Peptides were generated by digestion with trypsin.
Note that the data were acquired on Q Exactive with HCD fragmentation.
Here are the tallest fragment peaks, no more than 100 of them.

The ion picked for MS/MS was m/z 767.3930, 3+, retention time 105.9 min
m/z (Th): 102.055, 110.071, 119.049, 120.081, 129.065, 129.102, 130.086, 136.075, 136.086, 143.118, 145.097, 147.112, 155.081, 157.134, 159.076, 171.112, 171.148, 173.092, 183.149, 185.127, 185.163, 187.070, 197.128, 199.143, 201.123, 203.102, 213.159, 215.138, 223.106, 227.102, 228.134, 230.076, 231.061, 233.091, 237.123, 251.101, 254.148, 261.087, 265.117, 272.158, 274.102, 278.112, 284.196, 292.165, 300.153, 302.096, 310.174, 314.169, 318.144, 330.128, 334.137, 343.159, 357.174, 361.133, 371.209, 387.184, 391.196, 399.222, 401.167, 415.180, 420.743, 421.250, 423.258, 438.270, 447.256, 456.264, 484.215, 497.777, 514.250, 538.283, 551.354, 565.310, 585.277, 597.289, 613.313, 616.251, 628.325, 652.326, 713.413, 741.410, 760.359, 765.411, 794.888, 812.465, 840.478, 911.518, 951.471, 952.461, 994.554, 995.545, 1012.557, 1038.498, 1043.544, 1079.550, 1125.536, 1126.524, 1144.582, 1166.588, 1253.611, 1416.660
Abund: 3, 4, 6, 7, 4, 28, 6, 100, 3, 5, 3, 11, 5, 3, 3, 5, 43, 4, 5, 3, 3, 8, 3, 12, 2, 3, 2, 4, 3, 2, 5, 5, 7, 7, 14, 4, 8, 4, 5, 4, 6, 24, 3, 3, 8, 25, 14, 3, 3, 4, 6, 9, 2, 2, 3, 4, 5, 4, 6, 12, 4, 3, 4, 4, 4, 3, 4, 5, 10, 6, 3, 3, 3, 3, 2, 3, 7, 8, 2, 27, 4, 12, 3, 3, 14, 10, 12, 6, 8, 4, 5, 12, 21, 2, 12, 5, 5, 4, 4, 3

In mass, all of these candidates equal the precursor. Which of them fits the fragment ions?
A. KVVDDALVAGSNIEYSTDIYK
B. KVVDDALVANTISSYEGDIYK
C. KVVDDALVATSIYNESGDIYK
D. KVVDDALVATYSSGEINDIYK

Answer: D, KVVDDALVATYSSGEINDIYK.

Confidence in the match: high, 99%
Explained peaks: 147.112 (y1) | 310.174 (y2) | 423.258 (y3) | 538.283 (y4) | 652.326 (y5) | 765.411 (y6) | 951.471 (y8) | 1038.498 (y9) | 1125.536 (y10) | 628.325 (b6) | 741.410 (b7) | 371.209 (b7++) | 840.478 (b8) | 420.743 (b8++) | 911.518 (b9) | 456.264 (b9++) | 1012.557 (b10) | 129.102 (y1-H2O) | 130.086 (y1-NH3) | 292.165 (y2-H2O) | 447.256 (b9-H2O++) | 994.554 (b10-H2O) | 995.545 (b10-NH3) | 497.777 (b10-H2O++) | 713.413 (a7) | 254.148 (internal VAT-H2O) | 272.158 (internal VAT) | 274.102 (internal SGE) | 284.196 (internal ALV) | 300.153 (internal DAL) | 302.096 (internal DDA) | 314.169 (internal VVD) | 330.128 (internal VDD) | 343.159 (internal IND) | 357.174 (internal EIN) | 361.133 (internal SSGE) | 387.184 (internal SGEI) | 399.222 (internal DALV) | 401.167 (internal VDDA) | 415.180 (internal DDAL) | 102.055 (imm(E)) | 136.075 (imm(Y))